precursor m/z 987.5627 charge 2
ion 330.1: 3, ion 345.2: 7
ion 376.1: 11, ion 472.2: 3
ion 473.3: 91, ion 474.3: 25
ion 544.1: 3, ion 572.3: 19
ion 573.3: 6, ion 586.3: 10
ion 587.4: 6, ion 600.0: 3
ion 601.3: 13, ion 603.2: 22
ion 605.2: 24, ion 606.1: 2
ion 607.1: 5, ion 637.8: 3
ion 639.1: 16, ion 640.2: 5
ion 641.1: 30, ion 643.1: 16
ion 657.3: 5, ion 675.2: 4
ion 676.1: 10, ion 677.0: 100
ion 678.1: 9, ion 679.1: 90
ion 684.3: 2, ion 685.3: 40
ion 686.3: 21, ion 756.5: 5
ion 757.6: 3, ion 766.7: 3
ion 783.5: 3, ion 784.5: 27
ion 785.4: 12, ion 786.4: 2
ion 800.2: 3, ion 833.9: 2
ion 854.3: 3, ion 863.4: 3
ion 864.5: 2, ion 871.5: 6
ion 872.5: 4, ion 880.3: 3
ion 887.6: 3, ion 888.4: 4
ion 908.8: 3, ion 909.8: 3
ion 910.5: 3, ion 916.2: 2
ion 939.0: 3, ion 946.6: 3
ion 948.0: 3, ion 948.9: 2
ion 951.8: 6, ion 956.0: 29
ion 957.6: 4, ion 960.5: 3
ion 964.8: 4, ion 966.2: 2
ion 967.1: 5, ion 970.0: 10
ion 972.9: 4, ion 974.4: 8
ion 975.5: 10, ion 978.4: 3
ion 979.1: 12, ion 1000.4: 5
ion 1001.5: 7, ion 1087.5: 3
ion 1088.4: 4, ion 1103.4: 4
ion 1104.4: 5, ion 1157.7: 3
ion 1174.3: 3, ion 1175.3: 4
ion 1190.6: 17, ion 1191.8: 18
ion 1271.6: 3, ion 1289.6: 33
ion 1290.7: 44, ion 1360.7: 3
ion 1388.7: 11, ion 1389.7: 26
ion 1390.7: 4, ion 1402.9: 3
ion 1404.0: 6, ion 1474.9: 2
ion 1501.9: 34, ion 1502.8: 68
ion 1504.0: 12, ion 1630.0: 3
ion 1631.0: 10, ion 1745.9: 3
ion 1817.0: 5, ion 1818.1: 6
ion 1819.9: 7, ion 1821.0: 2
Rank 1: [+229.1629]-DGK[+42.0106]LVSESSDVLPK[+229.1629] [0.99]
Formula: C81[13C]8H150N18[15N]2O29; Theoretical neutral mass: 1973.1087 Da; Share of listed intensity explained: 35%; Cleavages seen: 10 of 13; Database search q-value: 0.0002; From protein: Keratin, type II cytoskeletal 8 (KRT8, P05787); Protein's organism: Homo sapiens; Neutral mass: 1973.111 Da
Marked peaks: {"345.2": "b1", "376.1": "y1", "473.3": "y2", "474.3": "y2 M+1", "572.3": "b3", "573.3": "b3 M+1", "586.3": "y3", "657.3": "a4", "685.3": "b4", "686.3": "b4 M+1", "756.5": "a5", "784.5": "b5", "785.4": "b5 M+1", "854.3": "b6-NH3", "871.5": "b6", "872.5": "b6 M+1", "887.6": "y6", "974.4": "y7", "978.4": "prec-H2O^2", "1000.4": "b7", "1087.5": "b8", "1190.6": "y9", "1289.6": "y10", "1388.7": "b11", "1402.9": "y11", "1501.9": "b12"}

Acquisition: The sample under study is from Homo sapiens. Conditions of this sample: material: cells; health: high grade serous ovarian cancer; extract: acetyl-lysine peptide enrichment (acetylome); multiplexed conditions: cell line pairs (platinum-sensitive and resistant), carboplatin 8 h, 24 h or vehicle, plus bridge channel. Enzymatic digestion was performed using trypsin. Peptides were fragmented with CID and the spectra were recorded on Orbitrap Fusion. Fragment m/z values are accurate only to about 0.5.